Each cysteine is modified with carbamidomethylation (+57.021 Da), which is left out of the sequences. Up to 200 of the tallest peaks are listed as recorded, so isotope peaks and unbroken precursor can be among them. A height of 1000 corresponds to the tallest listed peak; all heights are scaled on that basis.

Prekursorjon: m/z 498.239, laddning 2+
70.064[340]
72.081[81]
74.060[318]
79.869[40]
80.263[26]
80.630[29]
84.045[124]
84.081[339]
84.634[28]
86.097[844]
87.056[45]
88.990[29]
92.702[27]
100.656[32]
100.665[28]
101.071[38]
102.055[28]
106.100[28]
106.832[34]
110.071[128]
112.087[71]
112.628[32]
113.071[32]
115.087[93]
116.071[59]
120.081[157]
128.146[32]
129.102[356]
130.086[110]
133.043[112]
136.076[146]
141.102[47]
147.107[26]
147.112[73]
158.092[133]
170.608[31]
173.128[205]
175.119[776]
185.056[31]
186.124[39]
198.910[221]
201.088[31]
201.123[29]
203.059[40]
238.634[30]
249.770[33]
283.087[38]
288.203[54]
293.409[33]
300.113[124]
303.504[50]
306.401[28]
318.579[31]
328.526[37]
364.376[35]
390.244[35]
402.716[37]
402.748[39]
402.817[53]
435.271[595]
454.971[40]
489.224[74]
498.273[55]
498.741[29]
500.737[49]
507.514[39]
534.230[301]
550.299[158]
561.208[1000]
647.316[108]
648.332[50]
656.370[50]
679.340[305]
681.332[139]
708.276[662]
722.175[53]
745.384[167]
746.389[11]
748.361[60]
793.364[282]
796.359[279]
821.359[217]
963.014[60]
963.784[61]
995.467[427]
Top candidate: CREDFLR (confidence 0.99)
Modifications: only the fixed ones | Chemical formula: C41H66N14O13S | Calculated mass: 994.4654 Da | Cleavages seen: 5 of 6 | Order taken from the database: C1-R2
Fragment assignments: 175.119 [y1] | 288.203 [y2] | 435.271 [y3] | 550.299 [y4] | 679.340 [y5] | 561.208 [b4] | 708.276 [b5] | 821.359 [b6] | 158.092 [y1-NH3] | 300.113 [b2-NH3] | 133.043 [a1] | 793.364 [a6] | 995.467 [precursor] | 84.045 [immonium E-H2O] | 86.097 [immonium L/I] | 102.055 [immonium E] | 112.087 [immonium R-NH3] | 120.081 [immonium F]
Probable second peptide in the scan: RFDDLTPEESKR/3 at m/z 498.25, with 390.244 [y3] | 534.230 [b4] | 647.316 [b5] | 648.332 [y5] | 745.384 [y6] | 748.361 [b6]

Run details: The origin of the sample is Schistosoma mansoni. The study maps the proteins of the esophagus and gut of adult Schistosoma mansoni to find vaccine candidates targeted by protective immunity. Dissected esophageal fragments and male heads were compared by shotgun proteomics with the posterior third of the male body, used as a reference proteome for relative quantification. The sample: material: esophageal fragment; time: adult, 45 days after mouse infection. The enzyme used for digestion was trypsin.